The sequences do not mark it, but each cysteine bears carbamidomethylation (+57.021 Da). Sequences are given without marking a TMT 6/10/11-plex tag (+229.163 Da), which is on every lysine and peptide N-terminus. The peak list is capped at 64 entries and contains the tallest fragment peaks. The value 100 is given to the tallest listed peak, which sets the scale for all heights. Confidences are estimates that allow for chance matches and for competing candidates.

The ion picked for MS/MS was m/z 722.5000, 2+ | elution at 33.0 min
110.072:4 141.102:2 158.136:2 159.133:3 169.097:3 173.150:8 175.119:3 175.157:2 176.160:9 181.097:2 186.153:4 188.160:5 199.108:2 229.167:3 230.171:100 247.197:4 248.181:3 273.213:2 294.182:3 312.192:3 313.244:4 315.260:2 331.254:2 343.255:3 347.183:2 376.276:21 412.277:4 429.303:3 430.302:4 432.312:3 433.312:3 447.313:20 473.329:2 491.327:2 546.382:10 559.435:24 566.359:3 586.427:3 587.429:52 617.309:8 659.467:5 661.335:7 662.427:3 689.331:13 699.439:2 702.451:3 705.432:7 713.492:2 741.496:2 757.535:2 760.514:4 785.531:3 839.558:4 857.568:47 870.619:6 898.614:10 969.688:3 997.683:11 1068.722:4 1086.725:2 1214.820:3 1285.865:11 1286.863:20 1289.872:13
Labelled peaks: {"376.276": "y1+ +K", "447.313": "y2+ +A", "546.382": "y3+ +V", "659.467": "y4+ +L", "760.514": "y5+ +T", "857.568": "y6+ +P", "587.429": "b1+ +K", "785.531": "b3+ +PT", "898.614": "b4+ +L", "997.683": "b5+ +V", "1068.722": "b6+ +A", "429.303": "y2-H2O+", "839.558": "y6-H2O+", "559.435": "a1+", "757.535": "a3+", "870.619": "a4+", "969.688": "a5+", "713.492": "precursor-H2O++", "181.097": "internal-PT-H2O", "199.108": "internal-PT", "294.182": "internal-PTL-H2O", "312.192": "internal-PTL", "230.171": "whole tag"}
Candidate: KPTLVAK
Estimated confidence: 99%
Modified residues: only the fixed ones
Elemental formula: C59[13C]12H125N12[15N]3O15
Calculated mass: 1442.9793 Da
Error: +4.2 ppm
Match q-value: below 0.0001
Protein: Elongation factor 1-delta (Eef1d, P57776)
Location: 189-195
Observed mass: 1442.985 Da

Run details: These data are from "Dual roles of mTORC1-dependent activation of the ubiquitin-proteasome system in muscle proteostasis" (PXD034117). The sample was prepared from Mus musculus. Conditions of this sample: material: skeletal muscle. The digesting enzyme was trypsin. Run on Q Exactive HF.